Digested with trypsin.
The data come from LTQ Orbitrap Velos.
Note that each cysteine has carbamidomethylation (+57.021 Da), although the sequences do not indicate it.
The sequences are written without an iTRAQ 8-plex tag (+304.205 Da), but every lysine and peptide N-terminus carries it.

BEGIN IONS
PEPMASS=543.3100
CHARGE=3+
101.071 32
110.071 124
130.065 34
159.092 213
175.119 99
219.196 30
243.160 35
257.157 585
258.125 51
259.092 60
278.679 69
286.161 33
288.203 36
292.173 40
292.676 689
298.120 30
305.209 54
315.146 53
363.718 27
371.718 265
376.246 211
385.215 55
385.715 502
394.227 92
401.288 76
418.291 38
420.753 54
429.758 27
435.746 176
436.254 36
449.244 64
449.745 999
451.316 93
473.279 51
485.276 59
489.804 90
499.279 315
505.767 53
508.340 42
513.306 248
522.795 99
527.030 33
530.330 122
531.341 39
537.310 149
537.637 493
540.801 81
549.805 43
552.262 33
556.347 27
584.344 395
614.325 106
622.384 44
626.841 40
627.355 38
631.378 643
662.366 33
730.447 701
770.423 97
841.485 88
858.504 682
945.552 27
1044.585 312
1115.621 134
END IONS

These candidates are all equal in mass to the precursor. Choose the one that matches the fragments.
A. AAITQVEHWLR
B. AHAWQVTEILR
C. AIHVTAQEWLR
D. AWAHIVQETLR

B fits best. Looking at matched b and y ions, we get 4 for A, 23 for B, 5 for C and 8 for D.

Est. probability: 0.99
Fragment annotation:
175.119  y(1) +R
288.203  y(2) +L
401.288  y(3) +I
530.330  y(4) +E
631.378  y(5) +T
730.447  y(6) +V
858.504  y(7) +Q
429.758  y(7)++
1044.585  y(8) +W
522.795  y(8)++
1115.621  y(9) +A
626.841  y(10)++ +H
376.246  b(1) +A
513.306  b(2) +H
257.157  b(2)++
584.344  b(3) +A
292.676  b(3)++
770.423  b(4) +W
385.715  b(4)++
449.745  b(5)++ +Q
499.279  b(6)++ +V
549.805  b(7)++ +T
614.325  b(8)++ +E
841.485  y(7)-NH3
420.753  y(7)-H2O++
540.801  b(7)-H2O++
556.347  a(3)
537.310  precursor-H2O+++
537.637  precursor-NH3+++
258.125  internal-AW
315.146  internal-WQ
101.071  imm(Q)
110.071  imm(H)
159.092  imm(W)